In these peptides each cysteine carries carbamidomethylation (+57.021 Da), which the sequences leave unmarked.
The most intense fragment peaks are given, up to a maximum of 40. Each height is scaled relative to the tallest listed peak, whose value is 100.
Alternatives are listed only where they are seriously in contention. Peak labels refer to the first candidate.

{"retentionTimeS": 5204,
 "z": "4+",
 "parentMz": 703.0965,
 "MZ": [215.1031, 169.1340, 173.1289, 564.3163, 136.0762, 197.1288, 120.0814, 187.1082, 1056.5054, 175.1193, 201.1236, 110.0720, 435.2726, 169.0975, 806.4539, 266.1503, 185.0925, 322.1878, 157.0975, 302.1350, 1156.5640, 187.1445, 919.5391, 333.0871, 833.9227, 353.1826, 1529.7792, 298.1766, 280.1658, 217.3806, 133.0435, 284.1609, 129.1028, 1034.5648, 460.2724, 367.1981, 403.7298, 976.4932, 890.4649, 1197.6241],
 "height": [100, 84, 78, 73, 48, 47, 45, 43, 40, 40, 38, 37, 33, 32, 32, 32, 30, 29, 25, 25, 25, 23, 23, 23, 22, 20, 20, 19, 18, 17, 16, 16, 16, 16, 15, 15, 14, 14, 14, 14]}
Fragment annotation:
215.1031  b2+
169.1340  int(PV-CO)
173.1289  int(VT-CO)
564.3163  y4+
136.0762  imm(Y)
197.1288  int(PV)
120.0814  imm(F)
187.1082  a2+
1056.5054  y16++
175.1193  y1+
201.1236  int(VT)
110.0720  imm(H)
435.2726  y3+
806.4539  y5+
266.1503  int(SPV-H2O)
185.0925  int(SP)
322.1878  y2+
157.0975  int(SP-CO)
302.1350  b3+
1156.5640  y18++
919.5391  y6+
333.0871  int(CGD)
833.9227  y12++
1529.7792  y11+
298.1766  int(PVT)
280.1658  int(PVT-H2O)
133.0435  imm(C(cam))
284.1609  int(SPV)
1034.5648  y7+
460.2724  y6++
403.7298  y5++
976.4932  y15++
890.4649  y13++
1197.6241  y8+
Interpretation: VDSPVTVCGDIHGQFYDLK[GG]ELFR (99%)
Chemical formula: C125H189N33O39S
Precursor mass error: +1.0 ppm
Intensity explained: 90%
Backbone bonds with an ion: 16 of 22
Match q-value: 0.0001

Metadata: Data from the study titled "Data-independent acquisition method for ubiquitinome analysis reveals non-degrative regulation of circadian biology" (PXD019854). The biological material was derived from Homo sapiens. Sample conditions: strain: U2OS; material: cells; treatment: MG132 (proteasome inhibitor); dose: 10 µM; time: 4 h; medium: DMEM with 10% fetal bovine serum; extract: diGly (K-ε-GG) antibody enrichment; fraction: pool P2. Protease: trypsin. Recorded with HCD fragmentation (instrument: Q Exactive).